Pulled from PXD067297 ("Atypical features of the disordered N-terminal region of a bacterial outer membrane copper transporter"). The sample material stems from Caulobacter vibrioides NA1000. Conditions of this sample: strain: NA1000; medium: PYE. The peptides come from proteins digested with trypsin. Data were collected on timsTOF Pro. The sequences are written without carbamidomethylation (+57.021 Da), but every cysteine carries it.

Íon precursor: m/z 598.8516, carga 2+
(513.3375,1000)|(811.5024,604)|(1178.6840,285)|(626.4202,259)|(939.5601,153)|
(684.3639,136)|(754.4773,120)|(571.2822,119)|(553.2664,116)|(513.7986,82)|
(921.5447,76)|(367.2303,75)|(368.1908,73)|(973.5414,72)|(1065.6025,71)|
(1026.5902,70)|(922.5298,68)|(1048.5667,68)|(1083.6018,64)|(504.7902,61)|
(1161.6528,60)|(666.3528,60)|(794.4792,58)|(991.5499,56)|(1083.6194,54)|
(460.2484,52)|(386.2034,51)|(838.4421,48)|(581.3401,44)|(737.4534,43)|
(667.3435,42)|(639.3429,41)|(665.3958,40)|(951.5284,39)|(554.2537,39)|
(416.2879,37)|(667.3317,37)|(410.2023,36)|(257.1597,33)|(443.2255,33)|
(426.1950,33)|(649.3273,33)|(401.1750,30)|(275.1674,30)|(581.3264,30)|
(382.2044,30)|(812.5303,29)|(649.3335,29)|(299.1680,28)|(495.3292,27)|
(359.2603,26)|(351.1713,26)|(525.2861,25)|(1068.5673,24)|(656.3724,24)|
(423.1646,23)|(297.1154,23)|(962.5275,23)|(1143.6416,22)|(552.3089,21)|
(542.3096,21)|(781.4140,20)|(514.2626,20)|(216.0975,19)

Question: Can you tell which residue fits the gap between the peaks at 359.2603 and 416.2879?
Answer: Observed difference: 57.0276. Matching residue: glycine (G). Residue mass: 57.0215.

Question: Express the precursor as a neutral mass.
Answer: Computed: 1195.689 Da. Method: (m/z − 1.00728) × 2.

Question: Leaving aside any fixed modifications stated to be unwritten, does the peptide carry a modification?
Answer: No, nothing to report.

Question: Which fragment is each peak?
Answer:
  359.26 y3 +LVK
  416.29 y4 +G
  513.34 y5 +P
  626.42 y6 +I
  754.48 y7 +Q
  811.50 y8 +G
  939.56 y9 +Q
  1026.59 y10 +S
  513.80 y10++
  1083.62 y11 +G
  542.31 y11++
  386.20 b4
  443.23 b5 +G
  571.28 b6 +Q
  684.36 b7 +I
  781.41 b8 +P
  838.44 b9 +G
  951.53 b10 +L
  737.45 y7-NH3
  794.48 y8-NH3
  922.53 y9-NH3
  504.79 y10-H2O++
  1065.60 y11-H2O
  368.19 b4-H2O
  426.20 b5-NH3
  553.27 b6-H2O
  554.25 b6-NH3
  666.35 b7-H2O
  667.34 b7-NH3
  656.37 a7
  216.10 internal-SQ
  299.17 internal-GQI
  367.23 internal-PGLV
  401.18 internal-SQGQ

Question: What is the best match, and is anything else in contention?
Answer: {"LGSQGQIPGLVK": 0.99}

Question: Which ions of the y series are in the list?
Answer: y3, y4, y5, y6, y7, y8, y9, y10 and y11.

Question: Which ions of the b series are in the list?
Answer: b4, b5, b6, b7, b8, b9 and b10.